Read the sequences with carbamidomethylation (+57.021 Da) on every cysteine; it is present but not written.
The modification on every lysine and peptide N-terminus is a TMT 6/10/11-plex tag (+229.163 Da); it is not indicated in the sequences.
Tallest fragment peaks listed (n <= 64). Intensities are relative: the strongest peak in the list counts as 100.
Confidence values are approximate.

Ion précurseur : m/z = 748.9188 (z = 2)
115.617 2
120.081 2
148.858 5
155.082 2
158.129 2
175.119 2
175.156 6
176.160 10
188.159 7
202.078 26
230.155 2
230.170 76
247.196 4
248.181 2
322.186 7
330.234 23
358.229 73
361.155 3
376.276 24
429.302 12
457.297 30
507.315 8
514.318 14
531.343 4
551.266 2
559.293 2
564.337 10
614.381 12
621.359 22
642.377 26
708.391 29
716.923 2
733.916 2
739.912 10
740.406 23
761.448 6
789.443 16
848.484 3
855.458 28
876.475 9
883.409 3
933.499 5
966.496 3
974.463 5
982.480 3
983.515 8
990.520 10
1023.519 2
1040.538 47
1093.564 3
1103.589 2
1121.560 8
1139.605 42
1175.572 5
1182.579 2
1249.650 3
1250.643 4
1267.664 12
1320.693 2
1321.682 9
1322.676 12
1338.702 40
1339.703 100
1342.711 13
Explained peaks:
- imm(F), 120.081
- intact tag, 230.170
- a1+, 330.234
- b1+, 358.229
- y1+, 376.276
- a2+, 429.302
- b2+, 457.297
- y2+, 507.315
- b3+, 514.318
- y3+, 564.337
- a4+, 614.381
- y4+, 621.359
- b4+, 642.377
- y5+, 708.391
- parent-H2O++, 739.912
- parent-NH3++, 740.406
- a5+, 761.448
- b5+, 789.443
- a6+, 848.484
- y6+, 855.458
- b6+, 876.475
- b7+, 933.499
- y7-NH3+, 966.496
- y7+, 983.515
- b8+, 990.520
- y8-NH3+, 1023.519
- y8+, 1040.538
- a9+, 1093.564
- b9+, 1121.560
- y9+, 1139.605
Plausible peptides: {"QVGQFSGGMK": "99%"}
PTMs: only the fixed ones
Formula: C60[13C]8H111N15[15N]2O18S
Bond coverage: 9 of 9
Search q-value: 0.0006

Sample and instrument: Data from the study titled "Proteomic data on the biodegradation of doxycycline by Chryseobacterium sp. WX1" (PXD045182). The sample analysed here came from Chryseobacterium sp. P567. The sample: strain: WX1; material: cells; time: 24 h; medium: doxycycline degradation medium. The peptides come from proteins digested with trypsin. Instrument used: Orbitrap Exploris 480. Fragmentation used: HCD.